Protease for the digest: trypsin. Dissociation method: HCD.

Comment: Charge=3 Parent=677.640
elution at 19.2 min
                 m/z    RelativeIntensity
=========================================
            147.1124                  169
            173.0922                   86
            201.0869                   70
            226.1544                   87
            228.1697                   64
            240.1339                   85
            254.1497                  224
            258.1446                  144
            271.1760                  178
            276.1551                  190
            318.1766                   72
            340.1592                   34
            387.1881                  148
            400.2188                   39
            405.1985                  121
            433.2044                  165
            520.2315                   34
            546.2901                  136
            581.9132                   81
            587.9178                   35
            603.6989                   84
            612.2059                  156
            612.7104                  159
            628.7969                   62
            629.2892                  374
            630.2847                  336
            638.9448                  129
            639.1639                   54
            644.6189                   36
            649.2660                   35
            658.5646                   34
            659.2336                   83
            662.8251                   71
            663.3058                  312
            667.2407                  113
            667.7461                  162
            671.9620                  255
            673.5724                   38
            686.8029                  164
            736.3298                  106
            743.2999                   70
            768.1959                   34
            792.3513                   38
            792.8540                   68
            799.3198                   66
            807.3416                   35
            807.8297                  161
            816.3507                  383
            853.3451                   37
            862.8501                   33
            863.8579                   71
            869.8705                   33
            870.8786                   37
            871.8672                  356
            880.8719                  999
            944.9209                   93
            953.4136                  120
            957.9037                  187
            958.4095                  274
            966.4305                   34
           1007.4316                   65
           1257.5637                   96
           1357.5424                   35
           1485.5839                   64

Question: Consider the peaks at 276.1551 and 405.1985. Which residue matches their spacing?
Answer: That is a gap of 129.0434, so it matches glutamate (E) (residue mass 129.0426).

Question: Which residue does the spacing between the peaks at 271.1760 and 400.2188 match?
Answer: Measured gap 129.0428 versus residue mass 129.0426: a match to glutamate (E).

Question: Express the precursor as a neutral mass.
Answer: Neutral mass: 2029.898 Da; formula: (m/z − 1.00728) × 3.

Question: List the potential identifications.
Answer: (+43.01)-VKEC(+57.02)VDHLSRDEDEEK (99%)

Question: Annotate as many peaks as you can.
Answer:
ion	m/z
y1	147.1124
y2	276.1551
y3	405.1985
y5	649.2660
y8	1007.4316
y10	1257.5637
y10(2+)	629.2892
y11(2+)	686.8029
y12(2+)	736.3298
y13(2+)	816.3507
y14(2+)	880.8719
y15(2+)	944.9209
y15(3+)	630.2847
b2	271.1760
b3	400.2188
y2-H2O	258.1446
y3-H2O	387.1881
y13-H2O(2+)	807.3416
y13-NH3(2+)	807.8297
y14-H2O(2+)	871.8672
b2-NH3	254.1497
b14-NH3(2+)	869.8705
p-NH3(3+)	671.9620